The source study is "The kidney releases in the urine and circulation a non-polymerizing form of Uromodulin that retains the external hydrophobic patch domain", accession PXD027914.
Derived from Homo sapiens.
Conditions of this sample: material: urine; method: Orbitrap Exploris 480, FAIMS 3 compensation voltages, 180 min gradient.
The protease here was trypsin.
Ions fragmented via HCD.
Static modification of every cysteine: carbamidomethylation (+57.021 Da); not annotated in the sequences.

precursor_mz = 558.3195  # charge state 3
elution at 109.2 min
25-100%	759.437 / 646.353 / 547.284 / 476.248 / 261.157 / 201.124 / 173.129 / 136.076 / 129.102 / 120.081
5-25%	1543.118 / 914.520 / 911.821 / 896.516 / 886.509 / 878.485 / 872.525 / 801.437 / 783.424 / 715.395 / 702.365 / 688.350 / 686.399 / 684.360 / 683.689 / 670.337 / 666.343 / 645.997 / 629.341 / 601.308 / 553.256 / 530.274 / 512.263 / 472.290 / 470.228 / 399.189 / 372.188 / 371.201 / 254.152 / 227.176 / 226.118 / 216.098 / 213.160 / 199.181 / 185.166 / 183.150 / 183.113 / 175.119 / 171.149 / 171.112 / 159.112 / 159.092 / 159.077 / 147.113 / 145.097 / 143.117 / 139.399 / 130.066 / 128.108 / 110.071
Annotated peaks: 129.102 = y1-H2O+, 143.117 = int. VA-CO, 147.113 = y1+, 159.077 = int. AS, 171.112 = int. VA, 173.129 = a2+, 183.113 = b2-H2O+, 185.166 = int. LV-CO, 199.181 = int. LL-CO, 201.124 = b2+, 213.160 = int. LV, 216.098 = int. SQ, 227.176 = int. LL, 254.152 = b3-H2O+, 261.157 = y2+, 372.188 = y3-NH3+, 470.228 = b5-H2O+, 476.248 = y4+, 547.284 = y5+, 646.353 = y6+, 670.337 = b7-H2O+, 688.350 = b7+, 759.437 = y7+, 783.424 = b8-H2O+, 801.437 = b8+, 872.525 = y8+, 896.516 = b9-H2O+, 914.520 = b9+
Matches: {"VTASESLLLLVASQNK": "secure, 99%"}
Mods: none | Monoisotopic mass: 1671.9407 Da | Taxon: Homo sapiens | Neutral mass: 1671.937 Da | Order not shown by the fragments: V1-T2, A3-L7, S13-Q14